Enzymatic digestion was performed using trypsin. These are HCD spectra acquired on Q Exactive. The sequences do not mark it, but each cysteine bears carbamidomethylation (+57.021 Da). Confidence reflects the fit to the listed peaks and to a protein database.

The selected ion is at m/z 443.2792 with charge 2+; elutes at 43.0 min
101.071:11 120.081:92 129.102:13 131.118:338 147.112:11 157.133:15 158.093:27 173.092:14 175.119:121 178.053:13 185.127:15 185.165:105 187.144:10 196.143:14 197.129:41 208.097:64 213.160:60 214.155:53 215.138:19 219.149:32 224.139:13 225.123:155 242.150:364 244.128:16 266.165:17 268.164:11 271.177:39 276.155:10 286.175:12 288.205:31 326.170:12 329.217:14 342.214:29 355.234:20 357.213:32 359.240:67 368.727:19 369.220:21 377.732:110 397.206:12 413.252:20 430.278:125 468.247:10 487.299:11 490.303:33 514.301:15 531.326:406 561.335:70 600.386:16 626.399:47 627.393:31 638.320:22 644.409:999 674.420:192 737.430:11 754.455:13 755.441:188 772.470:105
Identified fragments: [(175.119, "y1 +R"), (288.205, "y2 +L"), (359.240, "y3 +A"), (430.278, "y4 +A"), (531.326, "y5 +T"), (266.165, "y5(2+)"), (644.409, "y6 +L"), (772.470, "y7 +Q"), (242.150, "b2 +LQ"), (355.234, "b3 +L"), (158.093, "y1-17"), (271.177, "y2-17"), (342.214, "y3-17"), (413.252, "y4-17"), (514.301, "y5-17"), (626.399, "y6-18"), (754.455, "y7-18"), (755.441, "y7-17"), (377.732, "y7-18(2+)"), (224.139, "b2-18"), (225.123, "b2-17"), (214.155, "a2"), (157.133, "internal AL-28"), (173.092, "internal TA"), (185.127, "internal AL"), (187.144, "internal LT-28"), (197.129, "internal LT-18"), (215.138, "internal LT"), (244.128, "internal TAA"), (268.164, "internal LTA-18"), (286.175, "internal LTA"), (357.213, "internal LTAA"), (101.071, "Imm-Q")]
Peptide matches: {"LQLTAALR": 0.99}
PTMs: none | Formula: C39H72N12O11 | Calculated monoisotopic mass: 884.5444 Da | Precursor mass error: -0.6 ppm | Bonds covered: 7 of 7 | Neutral mass: 884.544 Da | Stretches of unproven order: none